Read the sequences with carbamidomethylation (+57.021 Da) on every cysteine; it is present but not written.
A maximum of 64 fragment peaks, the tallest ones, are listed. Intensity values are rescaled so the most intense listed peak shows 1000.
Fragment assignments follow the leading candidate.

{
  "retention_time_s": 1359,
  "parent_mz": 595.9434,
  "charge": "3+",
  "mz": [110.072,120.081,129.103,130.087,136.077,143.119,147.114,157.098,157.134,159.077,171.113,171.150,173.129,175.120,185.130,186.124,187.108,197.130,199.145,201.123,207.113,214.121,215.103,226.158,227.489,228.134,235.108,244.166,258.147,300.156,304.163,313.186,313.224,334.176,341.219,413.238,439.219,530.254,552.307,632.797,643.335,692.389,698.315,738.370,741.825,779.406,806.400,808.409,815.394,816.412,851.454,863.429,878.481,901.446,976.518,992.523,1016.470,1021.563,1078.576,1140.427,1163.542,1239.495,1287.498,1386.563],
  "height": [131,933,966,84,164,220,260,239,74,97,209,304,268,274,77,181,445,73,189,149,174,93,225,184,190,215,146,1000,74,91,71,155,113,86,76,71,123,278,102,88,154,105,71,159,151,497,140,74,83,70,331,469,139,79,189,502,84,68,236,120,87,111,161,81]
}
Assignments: 244.166 = y2+, 129.103 = a2+, 120.081 = imm(F), 147.114 = y1+, 157.098 = b2+, 226.158 = y2-H2O+, 136.077 = imm(Y), 741.825 = y12++, 110.072 = imm(H), 632.797 = y10++, 1163.542 = y9+, 334.176 = internal VFS, 1016.470 = y8+, 130.087 = y1-NH3+, 901.446 = y7+, 304.163 = b3+, 698.315 = y11++
Sequences that fit:
1) GVFSMTFDHYEEVPK, probability 99%
PTMs: none; Calculated mass: 1784.8080 Da; Error: +0.2 ppm; Intensity explained: 36%; Backbone bonds with an ion: 9 of 14; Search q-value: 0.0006; Order not shown by the fragments: G1-V2, H9-V13

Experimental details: enzyme=trypsin. Data were collected with HCD fragmentation on Q Exactive HF.